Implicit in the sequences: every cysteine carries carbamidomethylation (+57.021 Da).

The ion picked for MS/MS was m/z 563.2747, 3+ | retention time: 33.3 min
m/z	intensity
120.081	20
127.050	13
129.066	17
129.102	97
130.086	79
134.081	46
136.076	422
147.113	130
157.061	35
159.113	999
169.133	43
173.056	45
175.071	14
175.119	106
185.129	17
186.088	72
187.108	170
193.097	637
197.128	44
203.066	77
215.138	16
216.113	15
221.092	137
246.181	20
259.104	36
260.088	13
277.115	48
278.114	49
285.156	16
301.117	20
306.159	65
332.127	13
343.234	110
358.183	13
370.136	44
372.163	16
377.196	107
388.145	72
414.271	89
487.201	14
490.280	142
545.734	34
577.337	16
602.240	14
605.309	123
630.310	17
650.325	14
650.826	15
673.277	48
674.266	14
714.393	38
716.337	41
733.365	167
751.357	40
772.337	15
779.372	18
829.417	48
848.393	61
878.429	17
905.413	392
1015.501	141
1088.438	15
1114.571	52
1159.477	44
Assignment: SVSDGQVWDHYAPVK - 99%
Molecular formula: C76H110N20O24
Calculated monoisotopic mass: 1686.8002 Da
Mass error: +1.2 ppm
Bonds covered: 11 of 14
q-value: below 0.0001
Source protein: Glucoamylase (CCNA_02365, A0A0H3C8W2)
Explained peaks: [(147.113, "y(1)"), (246.181, "y(2)"), (343.234, "y(3)"), (414.271, "y(4)"), (577.337, "y(5)"), (714.393, "y(6)"), (829.417, "y(7)"), (1015.501, "y(8)"), (1114.571, "y(9)"), (650.325, "y(11)++"), (751.357, "y(13)++"), (187.108, "b(2)"), (129.102, "y(1)-H2O"), (130.086, "y(1)-NH3"), (159.113, "a(2)"), (169.133, "internal PV-CO"), (173.056, "internal DG"), (175.071, "internal SD-CO"), (186.088, "internal GQ"), (197.128, "internal PV"), (203.066, "internal SD"), (260.088, "internal SDG"), (285.156, "internal GQV"), (301.117, "internal DGQ"), (388.145, "internal SDGQ"), (602.240, "internal WDHY"), (136.076, "immonium Y"), (650.826, "y(11)++ M+1")]
Probable second peptide in the scan: GYGDQDLAMR (2+, m/z 563.25): y(1) 175.119, b(2) 221.092, b(3) 278.114, y(2) 306.159, y(3) 377.196, y(4) 490.280, y(5) 605.309, y(6) 733.365, y(7) 848.393, y(8) 905.413

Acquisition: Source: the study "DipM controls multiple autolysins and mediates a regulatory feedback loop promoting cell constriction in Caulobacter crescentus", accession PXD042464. Sample organism: Caulobacter vibrioides. Sample details: strain: NA1000 derivative; material: cells; extract: anti-FLAG co-immunoprecipitation after formaldehyde crosslinking. Digestion: trypsin. Spectra were recorded on Q Exactive Plus using HCD fragmentation.